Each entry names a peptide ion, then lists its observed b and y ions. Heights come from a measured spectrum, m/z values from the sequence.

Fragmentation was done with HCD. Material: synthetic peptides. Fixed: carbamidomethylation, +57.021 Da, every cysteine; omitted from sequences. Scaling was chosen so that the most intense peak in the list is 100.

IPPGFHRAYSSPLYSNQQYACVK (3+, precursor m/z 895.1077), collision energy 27
147.1128 3 y1+
211.1441 22 b2+
246.1812 3 y2+
406.2119 6 y3+
477.2490 4 y4+
607.3093 6 b11++
640.3123 6 y5+
655.8356 7 b12++
712.3777 8 b13++
735.8559 5 y12++
768.3709 3 y6+
793.9094 5 b14++
894.4468 3 b16++
896.4294 3 y7+
958.4761 4 b17++
1010.4724 6 y8+
1022.5054 3 b18++
1086.5182 4 y18++
1097.5044 12 y9+
1139.5557 3 b20++
1188.5631 3 y20++
1213.6113 5 b11+
1219.5709 3 b21++
1237.0895 100 y21++
1260.5677 9 y10+
1285.6158 4 y22++
1470.7046 3 y12+

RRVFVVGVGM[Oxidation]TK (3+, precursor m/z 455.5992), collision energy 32
147.1128 30 y1+
157.1084 3 b2++
206.6426 1 b3++
248.1605 19 y2+
280.1768 5 b4++
329.7110 6 b5++
379.2452 7 b6++
395.1959 1 y3+
407.7560 33 b7++
452.2173 7 y4+
457.2902 19 b8++
485.8009 100 b9++
551.2858 2 y5+
559.3186 16 b10++
608.3073 11 y6+
609.8424 2 b11++
658.4147 2 b5+
707.3756 4 y7+
757.4832 1 b6+
814.5046 4 b7+
913.5731 1 b8+
970.5945 4 b9+

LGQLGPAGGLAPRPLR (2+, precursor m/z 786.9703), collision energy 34
171.1128 23 b2+
175.1190 80 y1+
299.1714 100 b3+
385.2558 33 y3+
412.2554 9 b4+
468.7905 12 y9++
469.2769 9 b5+
552.8354 47 y11++
581.3462 59 y12++
637.3668 7 b7+
637.8882 30 y13++
638.4097 26 y5+
701.9175 17 y14++
709.4468 9 y6+
730.4282 47 y15++
879.5523 8 y8+
936.5737 18 y9+
1104.6637 41 y11+
1161.6851 46 y12+
1188.6848 11 b13+
1398.8217 22 b15+

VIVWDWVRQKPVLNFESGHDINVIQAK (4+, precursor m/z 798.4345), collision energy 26
147.1128 7 y1+
213.1598 100 b2+
218.1499 12 y2+
312.2282 23 b3+
346.2085 8 y3+
459.2926 9 y4+
498.3075 4 b4+
519.2905 10 y9++
558.3610 2 y5+
591.3173 13 y11++
591.8246 8 b9++
613.3344 6 b5+
627.6670 14 y17+++
655.8720 8 b10++
670.3654 3 y18+++
670.7035 4 b16+++
672.4039 13 y6+
704.3984 4 b11++
729.3728 4 y13++
764.4077 10 b19+++
765.0852 10 y20+++
785.4880 5 y7+
786.3943 9 y14++
802.7499 14 b20+++
840.4446 3 b21+++
842.9363 9 y15++
860.1345 12 y22+++
878.4590 14 b22+++
892.4705 5 y16++
898.4768 31 y23+++
898.4822 31 b7+
900.5149 13 y8+
911.4818 9 b23+++
940.9969 52 y17++
960.5032 56 y24+++
993.5260 94 y25+++
1005.5516 6 b16++
1031.2207 7 y26+++
1077.5784 4 b18++
1181.6273 4 y11+
1182.6418 5 b9+
1310.7368 5 b10+

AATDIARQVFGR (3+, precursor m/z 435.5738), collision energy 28
143.0815 10 b2+
175.1190 3 y1+
190.1080 1 y3++
232.1404 1 y2+
244.1292 2 b3+
359.1561 1 b4+
379.2088 5 y3+
381.7221 3 y6++
417.2407 18 y7++
473.7827 31 y8++
478.2773 1 y4+
531.2961 31 y9++
581.8200 100 y10++
606.3358 2 y5+
617.3386 22 y11++

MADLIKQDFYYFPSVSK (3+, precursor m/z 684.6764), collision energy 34
147.1128 6 y1+
203.0849 17 b2+
234.1448 21 y2+
259.1526 5 y5++
318.1118 29 b3+
332.6869 2 y6++
333.2133 10 y3+
420.2453 9 y4+
431.1959 14 b4+
458.2339 3 b8++
517.2980 100 y5+
531.7681 1 b9++
544.2800 7 b5+
613.2997 1 b10++
664.3665 36 y6+
672.3749 2 b6+
754.8746 6 y12++
800.4335 3 b7+
811.4167 2 y13++
827.4298 25 y7+
915.4604 13 b8+
925.4722 2 y15++
960.9907 1 y16++
990.4931 10 y8+
1062.5288 9 b9+
1137.5615 3 y9+
1225.5922 4 b10+
1252.5885 4 y10+
1380.6471 4 y11+
1388.6555 1 b11+
1508.7421 2 y12+

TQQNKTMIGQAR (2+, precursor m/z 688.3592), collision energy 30
175.1190 12 y1+
230.1135 55 b2+
246.1561 8 y2+
358.1721 17 b3+
374.2146 5 y3+
431.2361 49 y4+
472.2150 7 b4+
509.7768 3 y9++
544.3202 25 y5+
565.7848 10 b10++
573.8060 45 y10++
600.3100 3 b5+
637.8353 14 y11++
675.3607 35 y6+
701.3577 9 b6+
776.4083 100 y7+
832.3982 7 b7+
904.5033 37 y8+
945.4822 10 b8+
1018.5462 62 y9+
1146.6049 56 y10+